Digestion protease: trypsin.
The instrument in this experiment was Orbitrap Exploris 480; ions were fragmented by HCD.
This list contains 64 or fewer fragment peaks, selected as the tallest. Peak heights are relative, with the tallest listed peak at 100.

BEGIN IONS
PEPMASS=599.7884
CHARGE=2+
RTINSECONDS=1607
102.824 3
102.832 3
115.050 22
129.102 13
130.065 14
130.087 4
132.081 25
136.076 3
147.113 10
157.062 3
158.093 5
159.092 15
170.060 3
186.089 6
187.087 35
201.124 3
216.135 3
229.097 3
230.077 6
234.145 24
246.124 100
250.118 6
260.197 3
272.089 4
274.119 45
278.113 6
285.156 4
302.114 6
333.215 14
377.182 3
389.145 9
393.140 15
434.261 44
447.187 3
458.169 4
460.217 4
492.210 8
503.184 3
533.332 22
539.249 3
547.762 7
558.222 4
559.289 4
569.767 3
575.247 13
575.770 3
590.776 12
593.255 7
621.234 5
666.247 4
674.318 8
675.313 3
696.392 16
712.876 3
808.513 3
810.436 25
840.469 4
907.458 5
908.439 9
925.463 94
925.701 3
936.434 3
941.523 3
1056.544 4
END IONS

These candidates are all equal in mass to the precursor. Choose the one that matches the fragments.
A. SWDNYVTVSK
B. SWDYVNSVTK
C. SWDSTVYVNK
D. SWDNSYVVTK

Choice A (SWDNYVTVSK). Matched b and y ion counts: 12 for A, 6 for B, 5 for C and 7 for D.

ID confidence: high, 90%
Fragment assignments:
ion	m/z
y1	147.113
y2	234.145
y3	333.215
y4	434.261
y5	533.332
y6	696.392
y7	810.436
y8	925.463
b2	274.119
b3	389.145
b4	503.184
b5	666.247
y1-H2O	129.102
y1-NH3	130.087
y2-H2O	216.135
y8-H2O	907.458
y8-NH3	908.439
y9-NH3++	547.762
a2	246.124
internal-VT	201.124
internal-DN	230.077
internal-NY-CO	250.118
internal-NY	278.113
internal-WD	302.114
internal-NYV	377.182
internal-DNY	393.140
internal-DNYV	492.210
imm(Y)	136.076
imm(W)	159.092